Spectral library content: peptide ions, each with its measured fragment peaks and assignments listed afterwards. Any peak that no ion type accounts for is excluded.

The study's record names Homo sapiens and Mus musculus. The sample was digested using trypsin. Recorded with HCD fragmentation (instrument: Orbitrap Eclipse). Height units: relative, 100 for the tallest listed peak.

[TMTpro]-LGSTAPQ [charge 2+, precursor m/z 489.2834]
141.102 1 internal-AP-CO
147.076 47 y1
169.097 2 internal-AP
226.119 2 y2-H2O
227.103 14 y2-NH3
244.129 100 y2
305.215 10 whole tag
315.167 1 y3
390.304 8 a1
418.299 21 b1
475.320 12 b2
534.357 6 a3
544.342 6 b3-H2O
562.352 24 b3
635.405 14 a4
645.389 22 b4-H2O
663.400 29 b4
706.442 7 a5
716.426 5 b5-H2O
734.437 8 b5
Assignment confidence: secure